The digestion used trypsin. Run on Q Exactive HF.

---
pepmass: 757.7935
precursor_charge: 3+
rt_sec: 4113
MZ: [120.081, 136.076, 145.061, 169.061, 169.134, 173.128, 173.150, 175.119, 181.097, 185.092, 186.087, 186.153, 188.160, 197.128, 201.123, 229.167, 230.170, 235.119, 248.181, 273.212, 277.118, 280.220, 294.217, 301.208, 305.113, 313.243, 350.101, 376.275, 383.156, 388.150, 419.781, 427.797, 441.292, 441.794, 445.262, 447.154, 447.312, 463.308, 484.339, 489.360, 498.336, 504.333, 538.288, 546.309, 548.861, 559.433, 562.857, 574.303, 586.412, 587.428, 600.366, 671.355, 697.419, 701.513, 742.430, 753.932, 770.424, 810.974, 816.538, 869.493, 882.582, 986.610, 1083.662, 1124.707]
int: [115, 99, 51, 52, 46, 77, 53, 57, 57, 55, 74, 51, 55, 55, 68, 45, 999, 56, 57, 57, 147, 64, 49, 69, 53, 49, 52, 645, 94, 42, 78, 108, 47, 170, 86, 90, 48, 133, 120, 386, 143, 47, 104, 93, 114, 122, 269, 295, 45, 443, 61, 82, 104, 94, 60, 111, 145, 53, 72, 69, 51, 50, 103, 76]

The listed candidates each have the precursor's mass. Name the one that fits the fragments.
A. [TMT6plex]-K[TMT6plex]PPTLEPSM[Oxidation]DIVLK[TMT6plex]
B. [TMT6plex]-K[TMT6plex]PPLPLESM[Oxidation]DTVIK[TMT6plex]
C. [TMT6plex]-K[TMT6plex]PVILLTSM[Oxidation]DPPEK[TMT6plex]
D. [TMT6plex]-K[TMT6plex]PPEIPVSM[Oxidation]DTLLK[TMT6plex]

A, which is [TMT6plex]-K[TMT6plex]PPTLEPSM[Oxidation]DIVLK[TMT6plex]. Matches among the b and y ions: 11 for A, 4 for B, 3 for C and 4 for D.

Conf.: 99%
Peak assignments: 230.17 -> intact tag, 294.22 -> b1++, 350.10 -> internal-SM[Oxidation]D, 376.28 -> y1, 441.79 -> b4++, 447.15 -> internal-PSM[Oxidation]D, 489.36 -> y2, 498.34 -> b5++, 538.29 -> internal-PPTLE, 559.43 -> a1, 562.86 -> b6++, 587.43 -> b1, 701.51 -> y4, 816.54 -> y5, 882.58 -> b4, 986.61 -> y7-CH4SO, 1083.66 -> y8-CH4SO, 1124.71 -> b6